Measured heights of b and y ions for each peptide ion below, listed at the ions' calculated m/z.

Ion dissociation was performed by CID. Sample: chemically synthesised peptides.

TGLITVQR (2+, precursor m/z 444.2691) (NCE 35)
159.076;6 b2
175.119;7 y1
272.160;46 b3
303.178;10 y2
365.235;15 y6^2
385.245;36 b4
393.745;2 y7^2
402.246;19 y3
486.292;8 b5
503.294;100 y4
585.361;4 b6
616.378;68 y5
713.419;3 b7
729.462;10 y6
786.483;2 y7

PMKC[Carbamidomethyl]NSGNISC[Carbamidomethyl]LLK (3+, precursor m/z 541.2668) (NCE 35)
187.144;1 y3^2
229.101;6 b2
259.117;3 b4^2
260.197;7 y2
267.159;2 y4^2
310.675;7 y5^2
316.138;4 b5^2
357.195;8 b3
359.654;5 b6^2
367.217;11 y6^2
373.281;7 y3
388.165;4 b7^2
424.239;6 y7^2
445.186;13 b8^2
452.750;5 y8^2
496.266;13 y9^2
501.728;12 b9^2
517.226;18 b4
533.312;68 y4
545.244;2 b10^2
553.287;5 y10^2
620.344;100 y5
625.260;8 b11^2
631.269;10 b5
633.302;7 y11^2
681.802;24 b12^2
697.350;55 y12^2
718.301;8 b6
733.428;37 y6
738.344;14 b13^2
762.870;55 y13^2
775.323;6 b7
847.471;18 y7
889.365;5 b8
904.492;9 y8
991.524;3 y9
1002.450;1 b9
1265.598;2 y11

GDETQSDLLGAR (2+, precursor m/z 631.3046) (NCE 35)
246.156;7 y2
302.098;6 b3
303.178;82 y3
403.146;18 b4
416.262;42 y4
430.235;1 y8^2
480.759;7 y9^2
529.346;20 y5
531.205;28 b5
545.280;11 y10^2
602.794;4 y11^2
618.237;11 b6
644.373;30 y6
731.405;100 y7
733.263;11 b7
846.348;24 b8
859.463;48 y8
959.432;71 b9
960.511;49 y9
1016.453;10 b10
1087.490;22 b11
1089.553;1 y10

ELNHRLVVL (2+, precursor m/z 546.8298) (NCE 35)
231.170;11 y2
243.134;4 b2
300.216;1 y5^2
325.672;2 b5^2
330.239;1 y3
357.177;4 b3
368.745;5 y6^2
382.214;9 b6^2
425.767;15 y7^2
431.748;49 b7^2
443.323;2 y4
481.283;100 b8^2
482.309;31 y8^2
494.236;2 b4
599.424;8 y5
650.337;3 b5
736.483;7 y6
763.421;4 b6
850.526;8 y7
862.489;16 b7
961.558;6 b8

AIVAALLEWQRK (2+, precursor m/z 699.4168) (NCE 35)
284.197;14 b3
303.214;14 y2
355.234;16 b4
426.271;35 b5
430.243;1 y6^2
431.272;15 y3
486.785;5 y7^2
522.303;19 y8^2
539.355;45 b6
557.822;59 y9^2
607.356;100 y10^2
617.352;88 y4
626.364;12 b11^2
652.439;25 b7
663.898;16 y11^2
746.394;86 y5
781.482;20 b8
859.478;87 y6
967.561;8 b9
972.562;67 y7
1043.600;40 y8
1095.620;3 b10
1114.637;34 y9
1213.705;16 y10
1251.721;31 b11